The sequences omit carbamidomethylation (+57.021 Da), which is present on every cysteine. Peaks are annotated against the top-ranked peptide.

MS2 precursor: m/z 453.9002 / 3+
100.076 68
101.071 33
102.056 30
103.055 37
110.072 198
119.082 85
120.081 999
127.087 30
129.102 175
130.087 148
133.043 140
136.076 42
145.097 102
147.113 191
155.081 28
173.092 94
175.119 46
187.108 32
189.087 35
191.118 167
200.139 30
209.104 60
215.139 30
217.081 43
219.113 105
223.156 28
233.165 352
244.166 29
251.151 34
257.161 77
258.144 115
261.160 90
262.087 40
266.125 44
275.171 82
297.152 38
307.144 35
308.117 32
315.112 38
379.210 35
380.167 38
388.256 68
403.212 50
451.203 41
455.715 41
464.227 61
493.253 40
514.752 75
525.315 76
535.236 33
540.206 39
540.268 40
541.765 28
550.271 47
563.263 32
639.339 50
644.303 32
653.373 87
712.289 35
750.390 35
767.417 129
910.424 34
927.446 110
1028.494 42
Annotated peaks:
mz,ion
101.071,imm(Q)
110.072,imm(H)
120.081,imm(F)
129.102,y1-H2O
130.087,y1-NH3
133.043,imm(C(cam))
145.097,int(AT-CO)
147.113,y1
155.081,int(AT-H2O)
173.092,int(AT)
191.118,int(FA-CO)
209.104,int(AH)
219.113,int(FA)
223.156,int(HI-CO)
233.165,a2
251.151,int(HI)
257.161,y2-H2O
258.144,y2-NH3
261.160,b2
262.087,int(TC)
266.125,int(GAH)
275.171,y2
379.210,int(HIQ)
380.167,int(NGAH)
388.256,y3
455.715,y8-NH3^2
464.227,y8^2
514.752,y9^2
525.315,y4
550.271,y10^2
653.373,y6
750.390,y7-NH3
767.417,y7
910.424,y8-NH3
927.446,y8
1028.494,y9
Possible identities:
#1 IFATCNGAHIQK: 99%
Modifications: only the fixed ones | Intensity explained: 79% | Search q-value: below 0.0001 | Order taken from the database: I1-F2, G7-A8

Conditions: Proteolysis: trypsin. Fragmented by HCD.